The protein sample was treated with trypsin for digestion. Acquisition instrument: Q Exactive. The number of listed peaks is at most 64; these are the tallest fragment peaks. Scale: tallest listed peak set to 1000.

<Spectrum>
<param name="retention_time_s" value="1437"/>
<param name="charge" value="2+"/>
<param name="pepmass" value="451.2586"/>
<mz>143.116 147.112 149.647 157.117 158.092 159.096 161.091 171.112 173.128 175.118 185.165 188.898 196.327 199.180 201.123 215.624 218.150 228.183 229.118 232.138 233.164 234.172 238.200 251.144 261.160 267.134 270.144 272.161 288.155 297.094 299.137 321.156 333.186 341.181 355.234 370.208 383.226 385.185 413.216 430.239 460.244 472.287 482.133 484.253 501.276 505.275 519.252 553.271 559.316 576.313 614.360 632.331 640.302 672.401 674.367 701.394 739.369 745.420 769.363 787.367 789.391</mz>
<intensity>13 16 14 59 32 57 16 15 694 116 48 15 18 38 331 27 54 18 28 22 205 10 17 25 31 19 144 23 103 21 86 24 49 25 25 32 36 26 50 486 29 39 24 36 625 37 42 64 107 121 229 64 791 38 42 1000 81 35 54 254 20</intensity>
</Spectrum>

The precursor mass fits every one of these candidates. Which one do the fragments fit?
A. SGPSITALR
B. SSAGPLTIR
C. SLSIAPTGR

It is C, SLSIAPTGR. The b and y ions that match come to 1 for A, 1 for B and 11 for C.

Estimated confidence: high
Assignments: 158.09 = y1-NH3 | 173.13 = a2 | 175.12 = y1 | 201.12 = b2 | 215.62 = y4++ | 232.14 = y2 | 251.14 = y5++ | 270.14 = b3-H2O | 272.16 = internal-SIA | 288.16 = b3 | 333.19 = y3 | 383.23 = b4-H2O | 413.22 = y4-NH3 | 430.24 = y4 | 484.25 = y5-NH3 | 501.28 = y5 | 614.36 = y6 | 701.39 = y7